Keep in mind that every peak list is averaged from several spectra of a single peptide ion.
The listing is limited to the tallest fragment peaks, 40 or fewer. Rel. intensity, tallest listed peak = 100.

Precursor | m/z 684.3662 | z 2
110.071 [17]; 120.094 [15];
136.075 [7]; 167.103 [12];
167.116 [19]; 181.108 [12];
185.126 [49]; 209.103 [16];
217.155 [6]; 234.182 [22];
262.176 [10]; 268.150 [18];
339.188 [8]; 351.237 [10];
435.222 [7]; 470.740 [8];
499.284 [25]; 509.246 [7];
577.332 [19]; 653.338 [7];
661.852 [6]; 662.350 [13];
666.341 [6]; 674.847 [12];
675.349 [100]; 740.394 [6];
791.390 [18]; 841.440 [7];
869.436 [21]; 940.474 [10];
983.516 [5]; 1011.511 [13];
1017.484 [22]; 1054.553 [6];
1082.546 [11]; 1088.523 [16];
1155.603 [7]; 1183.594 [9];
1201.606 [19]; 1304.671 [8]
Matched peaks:
435.222 → y7(2+)
470.740 → y8(2+)
740.394 → y6
869.436 → y7
940.474 → y8
1011.511 → y9
1082.546 → y10
Ranked matches: {"REAAAEGRKSHR": "90%"}
Elemental formula: C54H94N24O18
Calculated mass: 1366.7178 Da
Explained intensity: 12%
Bond coverage: 5 of 11
Taxon: Mus musculus
Residues the ladder does not order: R1-E2, G7-R12

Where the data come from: Source organism: Mus musculus. Fragmentation by HCD.